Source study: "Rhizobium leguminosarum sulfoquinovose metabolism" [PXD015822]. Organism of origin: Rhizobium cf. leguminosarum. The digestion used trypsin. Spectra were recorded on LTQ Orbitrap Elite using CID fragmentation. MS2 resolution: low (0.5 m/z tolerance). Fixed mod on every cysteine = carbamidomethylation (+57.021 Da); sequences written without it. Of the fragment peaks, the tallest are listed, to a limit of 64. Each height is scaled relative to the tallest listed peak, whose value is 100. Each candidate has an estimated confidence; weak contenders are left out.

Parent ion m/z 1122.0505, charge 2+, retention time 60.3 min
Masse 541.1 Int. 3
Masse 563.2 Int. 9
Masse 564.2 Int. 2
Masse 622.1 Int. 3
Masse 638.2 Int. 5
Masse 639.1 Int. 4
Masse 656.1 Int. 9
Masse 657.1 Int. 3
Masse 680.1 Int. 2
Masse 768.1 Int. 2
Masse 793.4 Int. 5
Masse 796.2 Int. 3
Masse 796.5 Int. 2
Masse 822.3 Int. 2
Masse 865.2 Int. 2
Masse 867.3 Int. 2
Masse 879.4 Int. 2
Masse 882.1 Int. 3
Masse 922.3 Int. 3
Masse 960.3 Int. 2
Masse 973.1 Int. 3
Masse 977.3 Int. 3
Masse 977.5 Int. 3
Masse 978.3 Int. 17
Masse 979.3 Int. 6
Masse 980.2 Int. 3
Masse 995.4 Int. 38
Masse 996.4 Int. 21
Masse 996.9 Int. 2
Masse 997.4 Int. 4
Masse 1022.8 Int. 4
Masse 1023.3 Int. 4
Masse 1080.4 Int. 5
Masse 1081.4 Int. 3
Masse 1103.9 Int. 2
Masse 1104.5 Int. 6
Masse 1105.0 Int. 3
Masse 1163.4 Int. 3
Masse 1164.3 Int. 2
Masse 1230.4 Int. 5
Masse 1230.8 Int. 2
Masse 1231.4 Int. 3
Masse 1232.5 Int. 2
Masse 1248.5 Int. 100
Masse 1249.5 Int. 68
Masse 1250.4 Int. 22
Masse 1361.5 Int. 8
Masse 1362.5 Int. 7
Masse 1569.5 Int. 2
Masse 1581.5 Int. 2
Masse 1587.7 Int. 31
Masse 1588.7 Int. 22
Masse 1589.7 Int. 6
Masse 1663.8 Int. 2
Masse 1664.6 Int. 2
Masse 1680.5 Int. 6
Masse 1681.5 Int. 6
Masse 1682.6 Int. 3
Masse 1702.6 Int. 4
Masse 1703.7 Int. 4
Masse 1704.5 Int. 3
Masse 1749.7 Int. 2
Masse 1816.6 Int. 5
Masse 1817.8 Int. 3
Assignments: 541.1 is b5; 563.2 is y5; 564.2 is y5 iso1; 638.2 is b6-H2O; 656.1 is b6; 657.1 is b6 iso1; 793.4 is y7; 865.2 is b8-NH3; 882.1 is b8; 922.3 is y8; 977.3 is b9-H2O; 978.3 is b9-NH3; 979.3 is b9-NH3 iso1; 995.4 is b9; 996.4 is b9 iso1; 1023.3 is y9; 1080.4 is y10; 1081.4 is y10 iso1; 1163.4 is b11; 1164.3 is b11 iso1; 1230.4 is y12-H2O; 1248.5 is y12; 1249.5 is y12 iso1; 1361.5 is y13; 1362.5 is y13 iso1; 1581.5 is b15; 1587.7 is y15; 1588.7 is y15 iso1; 1663.8 is b16-NH3; 1664.6 is b16-NH3 iso1; 1680.5 is b16; 1681.5 is b16 iso1; 1702.6 is y16; 1703.7 is y16 iso1; 1749.7 is b17-H2O; 1816.6 is y17; 1817.8 is y17 iso1
Likeliest peptide: AQVQNDPEIPAGTEMVSTTVR
Match probability: 99%
Also possible: none found
Mods: none
Formula: C93H155N27O35S
Calculated mass: 2242.0900 Da
Mass error: -1.6 ppm
Neutral mass: 2242.086 Da